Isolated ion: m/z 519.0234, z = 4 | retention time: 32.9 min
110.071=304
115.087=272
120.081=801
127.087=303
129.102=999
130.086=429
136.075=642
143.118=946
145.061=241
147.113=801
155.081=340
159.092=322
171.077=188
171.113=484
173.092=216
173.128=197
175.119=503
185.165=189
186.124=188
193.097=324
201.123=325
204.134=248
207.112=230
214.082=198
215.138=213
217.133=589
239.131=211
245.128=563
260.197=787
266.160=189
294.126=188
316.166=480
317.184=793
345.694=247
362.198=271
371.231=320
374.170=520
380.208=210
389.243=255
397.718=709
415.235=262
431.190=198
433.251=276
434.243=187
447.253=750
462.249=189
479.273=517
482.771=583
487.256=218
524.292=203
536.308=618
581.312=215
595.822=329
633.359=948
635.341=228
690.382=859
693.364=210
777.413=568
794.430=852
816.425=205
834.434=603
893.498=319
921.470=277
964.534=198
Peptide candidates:
1. KHNVPFAVATSSGSGPFELK (prob. 99%)
Molecular formula: C94H145N25O28
Monoisotopic mass: 2072.0691 Da
Error: -2.2 ppm
Matched intensity: 77%
Precursor neutral mass: 2072.064 Da
Order not fixed by the main ion series: K1-H2, P5-F6, T10-S11
Fragment annotation: immonium H 110.071, immonium F 120.081, internal-GP-CO 127.087, y(1)-H2O 129.102, y(1)-NH3 130.086, internal-AV-CO 143.118, internal-SG 145.061, y(1) 147.113, internal-GP 155.081, internal-AV 171.113, internal-AT 173.092, internal-PF-CO 217.133, internal-PF 245.128, y(2) 260.197, b(2) 266.160, internal-PFA 316.166, y(5) 2+ 317.184, y(6) 2+ 345.694, b(6) 2+ 362.198, y(3)-H2O 371.231, internal-PFE 374.170, b(3) 380.208, y(3) 389.243, b(7) 2+ 397.718, internal-VPFA 415.235, internal-GPFE 431.190, b(8) 2+ 447.253, b(4)-NH3 462.249, b(4) 479.273, b(9) 2+ 482.771, internal-PFEL 487.256, b(10)-H2O 2+ 524.292, y(4) 536.308, y(5) 633.359, y(6) 690.382, y(7) 777.413, b(7) 794.430, y(8)-H2O 816.425, y(8) 834.434, b(8) 893.498, y(9) 921.470, b(9) 964.534

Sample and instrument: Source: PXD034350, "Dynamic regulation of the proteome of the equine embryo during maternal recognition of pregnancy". Derived from Equus caballus. Sample conditions: material: embryo (conceptus). Digestion enzyme: trypsin. The instrument in this experiment was Q Exactive HF; ions were fragmented by HCD.